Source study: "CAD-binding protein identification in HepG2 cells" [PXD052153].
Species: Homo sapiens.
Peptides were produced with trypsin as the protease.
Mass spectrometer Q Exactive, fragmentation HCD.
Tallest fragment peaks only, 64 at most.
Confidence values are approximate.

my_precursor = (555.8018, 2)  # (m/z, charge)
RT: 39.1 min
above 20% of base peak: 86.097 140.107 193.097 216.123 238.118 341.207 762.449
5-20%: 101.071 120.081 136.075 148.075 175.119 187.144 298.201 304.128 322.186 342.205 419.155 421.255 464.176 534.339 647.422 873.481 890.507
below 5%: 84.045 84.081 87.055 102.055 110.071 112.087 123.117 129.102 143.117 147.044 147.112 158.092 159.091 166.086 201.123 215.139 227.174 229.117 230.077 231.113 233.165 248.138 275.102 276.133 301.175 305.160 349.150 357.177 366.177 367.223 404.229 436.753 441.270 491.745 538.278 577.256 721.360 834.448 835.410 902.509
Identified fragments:
  84.05 immonium Q-NH3
  86.10 immonium L/I
  101.07 immonium Q
  112.09 immonium R-NH3
  120.08 immonium F
  136.08 immonium Y
  158.09 y1-NH3
  175.12 y1
  193.10 a1
  201.12 internal DI-CO
  227.17 internal IL
  229.12 internal DI
  305.16 y2-NH3
  322.19 y2
  349.15 b2
  357.18 internal QDI
  404.23 y3-NH3
  421.26 y3
  436.75 y7-H2O^2
  441.27 internal DILV
  464.18 b3
  534.34 y4
  577.26 b4
  647.42 y5
  762.45 y6
  873.48 y7-NH3
  890.51 y7
Top candidate: [Carbamidomethyl]-YQDILVFR - probable, 90%
PTMs: carbamidomethylation on the N-terminus; Formula: C52H79N13O14; Calculated monoisotopic mass: 1109.5869 Da; Precursor error: +1.9 ppm; Matched intensity: 60%; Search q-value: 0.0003; Taxon: Homo sapiens; Observed mass: 1109.589 Da